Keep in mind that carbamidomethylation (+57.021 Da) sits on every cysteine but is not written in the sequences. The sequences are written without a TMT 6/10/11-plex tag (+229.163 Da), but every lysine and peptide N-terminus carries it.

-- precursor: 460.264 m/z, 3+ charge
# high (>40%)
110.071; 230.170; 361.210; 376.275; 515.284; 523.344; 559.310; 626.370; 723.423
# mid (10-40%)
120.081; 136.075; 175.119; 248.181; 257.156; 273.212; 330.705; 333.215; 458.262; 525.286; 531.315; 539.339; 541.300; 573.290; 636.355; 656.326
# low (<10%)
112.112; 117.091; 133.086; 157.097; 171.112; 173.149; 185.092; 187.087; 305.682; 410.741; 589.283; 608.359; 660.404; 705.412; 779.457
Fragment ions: [(361.21, "b1"), (230.17, "whole tag"), (376.28, "y1"), (559.31, "b3"), (723.42, "y4"), (626.37, "y3"), (541.30, "b3-18"), (539.34, "y2"), (333.22, "a1"), (136.08, "immonium Y"), (531.32, "a3"), (458.26, "b2"), (185.09, "internal PS"), (410.74, "y5^2"), (705.41, "y4-18"), (608.36, "y3-18"), (157.10, "internal PS-28")]
Putative peptide: MPTPPSYK
Estimated confidence: high
PTMs: only the fixed ones | Chemical formula: C58[13C]8H105N11[15N]2O16S | Theoretical neutral mass: 1377.7732 Da | Share of listed intensity explained: 59% | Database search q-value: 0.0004 | Organism: Mus musculus | Neutral mass: 1377.770 Da | Stretches of unproven order: none

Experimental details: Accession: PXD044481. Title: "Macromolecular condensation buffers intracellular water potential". The biological material was derived from Mus musculus. Protease used: trypsin. The instrument in this experiment was Q Exactive; ions were fragmented by HCD.